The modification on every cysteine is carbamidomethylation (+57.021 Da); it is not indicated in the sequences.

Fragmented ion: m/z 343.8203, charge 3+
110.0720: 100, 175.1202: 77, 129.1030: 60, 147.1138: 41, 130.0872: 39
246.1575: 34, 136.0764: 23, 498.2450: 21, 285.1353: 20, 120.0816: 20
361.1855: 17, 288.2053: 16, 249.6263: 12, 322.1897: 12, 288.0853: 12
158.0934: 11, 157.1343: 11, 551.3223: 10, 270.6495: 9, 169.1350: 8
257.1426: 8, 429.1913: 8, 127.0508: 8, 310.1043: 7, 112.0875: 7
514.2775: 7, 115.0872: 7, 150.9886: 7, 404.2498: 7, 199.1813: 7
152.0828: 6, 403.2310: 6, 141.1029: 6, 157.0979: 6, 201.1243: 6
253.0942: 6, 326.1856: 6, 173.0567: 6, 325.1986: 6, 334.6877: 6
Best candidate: MGDDLHDAR
Confidence in the match: confident
Modifications: none | Calculated monoisotopic mass: 1028.4345 Da | Protein match: Paramyosin (100174848, B3VTP0) | Location: 430-438 | Organism: Bombyx mori | Observed mass: 1028.439 Da
Assigned peaks: {"175.1202": "y1", "246.1575": "y2", "361.1855": "y3", "498.2450": "y4", "249.6263": "y4 2+", "158.0934": "y1-NH3", "288.0853": "int. GDD", "110.0720": "imm H", "112.0875": "imm R-NH3"}

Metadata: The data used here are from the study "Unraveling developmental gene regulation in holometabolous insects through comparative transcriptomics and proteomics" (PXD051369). Organism(s): Bombyx mori. Conditions of this sample: material: whole animal; time: egg, freshly laid (white); stage: egg. Digestion: trypsin. The instrument in this experiment was Orbitrap Exploris 480; ions were fragmented by HCD.